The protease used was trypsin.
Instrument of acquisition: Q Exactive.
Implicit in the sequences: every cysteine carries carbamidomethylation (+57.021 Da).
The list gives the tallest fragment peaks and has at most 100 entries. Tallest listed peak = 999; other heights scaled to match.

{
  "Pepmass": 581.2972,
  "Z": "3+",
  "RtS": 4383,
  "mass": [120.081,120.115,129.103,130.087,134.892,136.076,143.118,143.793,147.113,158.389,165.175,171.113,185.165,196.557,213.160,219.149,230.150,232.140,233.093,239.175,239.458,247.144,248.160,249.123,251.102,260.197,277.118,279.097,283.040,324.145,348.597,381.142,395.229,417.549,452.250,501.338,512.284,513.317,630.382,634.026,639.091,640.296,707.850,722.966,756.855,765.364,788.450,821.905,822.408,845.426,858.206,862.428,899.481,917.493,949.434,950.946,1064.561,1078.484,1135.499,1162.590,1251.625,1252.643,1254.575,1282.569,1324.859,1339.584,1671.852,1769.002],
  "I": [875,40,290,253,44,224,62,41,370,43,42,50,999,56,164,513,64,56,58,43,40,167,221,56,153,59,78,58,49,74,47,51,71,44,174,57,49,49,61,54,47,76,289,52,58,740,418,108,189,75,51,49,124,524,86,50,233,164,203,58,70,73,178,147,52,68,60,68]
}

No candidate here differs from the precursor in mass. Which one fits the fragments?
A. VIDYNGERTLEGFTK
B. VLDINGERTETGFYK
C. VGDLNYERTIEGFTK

Which one? A, VIDYNGERTLEGFTK. Matched b and y ions per candidate: 9 for A, 5 for B and 5 for C.

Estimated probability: 99%
Matched peaks: 147.113 (y1), 248.160 (y2), 395.229 (y3), 452.250 (y4), 1251.625 (y11), 707.850 (y12(2+)), 765.364 (y13(2+)), 821.905 (y14(2+)), 213.160 (b2), 129.103 (y1-H2O), 130.087 (y1-NH3), 230.150 (y2-H2O), 756.855 (y13-NH3(2+)), 185.165 (a2), 249.123 (internal-FT), 251.102 (internal-DY-CO), 279.097 (internal-DY), 120.081 (immonium F), 136.076 (immonium Y), 822.408 (y14(2+) isotope)